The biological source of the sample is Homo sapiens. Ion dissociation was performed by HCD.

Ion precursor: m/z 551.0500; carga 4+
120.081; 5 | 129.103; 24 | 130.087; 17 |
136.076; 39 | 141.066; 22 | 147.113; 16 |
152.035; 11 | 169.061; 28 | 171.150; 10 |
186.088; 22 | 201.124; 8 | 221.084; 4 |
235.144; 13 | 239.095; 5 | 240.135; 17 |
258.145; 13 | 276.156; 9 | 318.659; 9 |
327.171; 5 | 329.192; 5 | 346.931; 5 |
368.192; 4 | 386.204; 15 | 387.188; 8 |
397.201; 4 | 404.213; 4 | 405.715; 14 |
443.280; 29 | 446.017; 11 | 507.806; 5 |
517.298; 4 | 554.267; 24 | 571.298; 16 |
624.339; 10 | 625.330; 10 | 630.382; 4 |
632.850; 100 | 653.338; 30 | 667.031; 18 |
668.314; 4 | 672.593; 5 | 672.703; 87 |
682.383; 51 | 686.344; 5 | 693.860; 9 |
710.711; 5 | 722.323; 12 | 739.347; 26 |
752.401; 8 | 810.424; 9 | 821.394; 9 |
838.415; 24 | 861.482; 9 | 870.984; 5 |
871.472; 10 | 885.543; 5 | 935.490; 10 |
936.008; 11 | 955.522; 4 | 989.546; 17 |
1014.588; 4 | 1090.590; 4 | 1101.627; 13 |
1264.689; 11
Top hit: ANPRGENVVYSEVRIIQEK (confident, 99%)
Monoisotopic mass: 2200.1600 Da
Intensity explained: 69%
Source protein: Fc receptor-like protein 5 (FCRL5, Q96RD9)
Position in protein: 915-933
Protein's organism: Homo sapiens
Neutral mass: 2200.171 Da
Residues whose order the peaks leave open: P3-N7, V13-R14
Explained peaks: 632.850 (y(10)++), 672.703 (y(17)+++), 682.383 (y(11)++), 136.076 (imm. Y), 653.338 (internal-PRGENV), 443.280 (y(7)++), 169.061 (b(2)-NH3), 739.347 (b(7)), 838.415 (b(8)), 554.267 (internal-PRGEN), 129.103 (y(1)-H2O), 186.088 (b(2)), 130.087 (y(1)-NH3), 147.113 (y(1)), 386.204 (y(3)-H2O), 258.145 (y(2)-H2O), 1101.627 (y(9)), 722.323 (b(7)-NH3), 1264.689 (y(10)), 624.339 (y(10)-NH3++), 276.156 (y(2)), 810.424 (a(8)), 821.394 (b(8)-NH3), 387.188 (y(3)-NH3), 710.711 (y(18)+++), 885.543 (y(7)), 507.806 (y(8)++), 1014.588 (y(8)), 517.298 (y(4)), 630.382 (y(5)), 404.213 (y(3))